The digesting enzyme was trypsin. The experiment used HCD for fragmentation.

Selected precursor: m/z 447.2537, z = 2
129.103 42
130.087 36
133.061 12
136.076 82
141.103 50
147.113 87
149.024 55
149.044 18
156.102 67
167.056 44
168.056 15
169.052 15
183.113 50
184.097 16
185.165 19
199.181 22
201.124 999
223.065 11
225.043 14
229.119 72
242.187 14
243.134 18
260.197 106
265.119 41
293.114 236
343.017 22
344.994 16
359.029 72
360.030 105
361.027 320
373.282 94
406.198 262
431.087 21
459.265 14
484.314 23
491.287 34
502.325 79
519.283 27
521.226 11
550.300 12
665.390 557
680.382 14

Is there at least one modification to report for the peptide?
Negative.

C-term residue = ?
It is lysine (K).

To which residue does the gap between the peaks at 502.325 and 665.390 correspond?
The spacing of 163.065 matches tyrosine (Y), whose residue mass is 163.063.

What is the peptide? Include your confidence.
DIYELIK (confidence 95%)

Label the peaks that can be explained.
129.10: y1-H2O; 130.09: y1-NH3; 136.08: Y immonium; 147.11: y1; 201.12: a2; 229.12: b2; 242.19: y2-H2O; 243.13: internal EL; 260.20: y2; 265.12: internal YE-CO; 293.11: internal YE; 373.28: y3; 406.20: internal IYE; 484.31: y4-H2O; 502.33: y4; 519.28: internal IYEL; 521.23: b4; 665.39: y5

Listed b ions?
b2 and b4.

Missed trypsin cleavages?
Zero.

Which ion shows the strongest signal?
The peak at m/z 201.124 is assigned to a2, which represents the first 2 residues (DI), charge 1+, minus CO.

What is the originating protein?
Ras-related protein Rab-39A (RAB39A, Q14964), residues 174 to 180; number of other genes with the same peptide: 2.